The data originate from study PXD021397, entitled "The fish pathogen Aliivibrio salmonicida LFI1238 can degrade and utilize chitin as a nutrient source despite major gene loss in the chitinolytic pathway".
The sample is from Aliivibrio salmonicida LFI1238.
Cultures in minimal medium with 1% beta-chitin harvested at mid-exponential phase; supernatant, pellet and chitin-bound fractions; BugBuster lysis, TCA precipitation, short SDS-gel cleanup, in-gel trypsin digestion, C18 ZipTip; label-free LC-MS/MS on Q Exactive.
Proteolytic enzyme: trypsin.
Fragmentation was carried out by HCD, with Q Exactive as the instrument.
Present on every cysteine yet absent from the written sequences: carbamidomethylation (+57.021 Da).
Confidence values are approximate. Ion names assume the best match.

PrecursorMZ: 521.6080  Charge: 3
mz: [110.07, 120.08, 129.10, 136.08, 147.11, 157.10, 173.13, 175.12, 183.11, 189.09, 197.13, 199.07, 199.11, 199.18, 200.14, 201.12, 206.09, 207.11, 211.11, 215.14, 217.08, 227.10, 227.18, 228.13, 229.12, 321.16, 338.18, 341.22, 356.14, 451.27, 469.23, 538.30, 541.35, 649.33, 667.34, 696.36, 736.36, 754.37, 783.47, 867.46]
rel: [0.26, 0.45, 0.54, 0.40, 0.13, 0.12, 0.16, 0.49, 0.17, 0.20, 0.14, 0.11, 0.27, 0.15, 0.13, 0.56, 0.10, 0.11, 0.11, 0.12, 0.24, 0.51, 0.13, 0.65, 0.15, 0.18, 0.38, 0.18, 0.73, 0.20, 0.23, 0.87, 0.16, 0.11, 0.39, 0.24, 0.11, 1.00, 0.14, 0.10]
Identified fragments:
* 175.12 = y1
* 338.18 = y2
* 451.27 = y3
* 538.30 = y4
* 667.34 = y5
* 754.37 = y6
* 867.46 = y7
* 228.13 = b2
* 341.22 = b3
* 696.36 = b6
* 321.16 = y2-NH3
* 649.33 = y5-H2O
* 736.36 = y6-H2O
* 211.11 = b2-NH3
* 200.14 = a2
* 173.13 = int IS-CO
* 183.11 = int IS-H2O
* 189.09 = int SE-CO
* 199.07 = int SE-H2O
* 199.11 = int PE-CO
* 201.12 = int IS
* 217.08 = int SE
* 227.10 = int PE
* 356.14 = int PEE
* 469.23 = int LPEE
* 136.08 = imm. Y
Proposed peptides:
#1 INLPEEISESIYR (prob. 99%)
Mods: none
Formula: C69H111N17O24
Precursor mass error: +2.2 ppm
Intensity explained: 76%
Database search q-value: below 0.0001
From protein: Protein HflC (hflC, B6EMQ4)
Location: 174-186
Taxon: Aliivibrio salmonicida
Measured neutral mass: 1561.802 Da